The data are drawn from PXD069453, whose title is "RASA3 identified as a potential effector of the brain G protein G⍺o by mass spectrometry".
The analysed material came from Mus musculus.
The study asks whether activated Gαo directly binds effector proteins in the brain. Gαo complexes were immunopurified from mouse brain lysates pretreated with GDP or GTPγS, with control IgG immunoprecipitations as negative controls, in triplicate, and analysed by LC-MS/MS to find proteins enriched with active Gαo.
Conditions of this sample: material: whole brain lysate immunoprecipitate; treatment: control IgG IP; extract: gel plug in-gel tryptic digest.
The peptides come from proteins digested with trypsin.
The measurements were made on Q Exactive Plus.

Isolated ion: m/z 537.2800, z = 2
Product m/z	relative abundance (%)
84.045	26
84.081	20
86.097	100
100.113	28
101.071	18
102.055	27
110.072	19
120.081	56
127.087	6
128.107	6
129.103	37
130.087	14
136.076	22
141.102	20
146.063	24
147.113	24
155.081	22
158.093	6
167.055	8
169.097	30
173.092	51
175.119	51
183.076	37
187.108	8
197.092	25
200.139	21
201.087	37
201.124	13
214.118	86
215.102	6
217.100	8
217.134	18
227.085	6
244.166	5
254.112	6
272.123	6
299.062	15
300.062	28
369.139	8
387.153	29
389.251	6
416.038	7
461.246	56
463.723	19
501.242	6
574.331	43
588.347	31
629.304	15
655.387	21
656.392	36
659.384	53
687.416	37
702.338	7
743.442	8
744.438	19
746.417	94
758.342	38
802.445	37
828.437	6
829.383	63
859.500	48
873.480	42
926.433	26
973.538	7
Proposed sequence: (ac)-SAADLISQAR (80%)
Explained peaks: 86.097 -> immonium L/I, 461.246 -> y4, 175.119 -> y1, 173.092 -> a2, 574.331 -> y5, 873.480 -> y8, 201.087 -> b2, 687.416 -> y6, 802.445 -> y7, 183.076 -> b2-18, 387.153 -> b4, 102.055 -> a1, 84.045 -> immonium Q-17, 101.071 -> immonium Q, 369.139 -> b4-18, 272.123 -> b3, 158.093 -> y1-17, 254.112 -> b3-18